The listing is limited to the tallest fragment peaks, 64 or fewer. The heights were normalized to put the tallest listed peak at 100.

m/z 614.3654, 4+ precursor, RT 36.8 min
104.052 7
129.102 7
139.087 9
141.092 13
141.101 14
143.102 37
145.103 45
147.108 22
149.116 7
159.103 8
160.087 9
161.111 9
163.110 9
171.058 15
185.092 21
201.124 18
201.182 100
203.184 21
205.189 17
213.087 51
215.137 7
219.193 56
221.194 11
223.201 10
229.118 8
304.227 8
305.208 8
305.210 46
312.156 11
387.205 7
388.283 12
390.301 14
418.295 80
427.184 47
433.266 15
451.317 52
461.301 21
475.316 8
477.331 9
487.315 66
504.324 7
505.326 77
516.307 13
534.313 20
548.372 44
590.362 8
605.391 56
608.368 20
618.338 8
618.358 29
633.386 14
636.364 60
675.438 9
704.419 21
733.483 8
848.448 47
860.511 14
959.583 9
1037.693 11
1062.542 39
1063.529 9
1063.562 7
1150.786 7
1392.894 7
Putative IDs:
#1 (itraq8)-ISMPDVDLELK(itraq8)GPK(itraq8)	99%
Modified residues: an iTRAQ 8-plex tag on the N-terminus, an iTRAQ 8-plex tag on K11 and an iTRAQ 8-plex tag on K14 | Molecular formula: C89[13C]21H188N25[15N]3O31S | Theoretical neutral mass: 2453.4332 Da | Precursor error: -0.3 ppm | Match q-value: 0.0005 | Taxon: Mus musculus | Neutral mass: 2453.432 Da
Fragment annotation: 451.317 (y1), 548.372 (y2), 605.391 (y3), 1037.693 (y4), 1150.786 (y5), 1392.894 (y7), 418.295 (b1), 505.326 (b2), 636.364 (b3), 848.448 (b5), 1062.542 (b7), 487.315 (b2-H2O), 618.358 (b3-H2O), 390.301 (a1), 477.331 (a2), 608.368 (a3), 185.092 (int(PD-CO)), 201.124 (int(DL-CO)), 213.087 (int(PD)), 229.118 (int(DL)), 312.156 (int(PDV)), 427.184 (int(PDVD)), 675.438 (int(ELK(itraq8))), 104.052 (imm M), 305.210 (cleaved tag)

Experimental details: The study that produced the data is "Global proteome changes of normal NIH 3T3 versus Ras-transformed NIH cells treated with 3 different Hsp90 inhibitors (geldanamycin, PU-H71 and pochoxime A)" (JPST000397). Species: Mus musculus. Sample conditions: material: cultured fibroblast cells; time: 24 h treatment; medium: DMEM with 10% fetal bovine serum; mixed in run: normal NIH-3T3 and Ras-transformed NIH-3T3 cells treated with vehicle (DMSO), geldanamycin, PU-H71 or pochoxime A. The proteins underwent trypsin digestion. Recorded on TripleTOF 5600.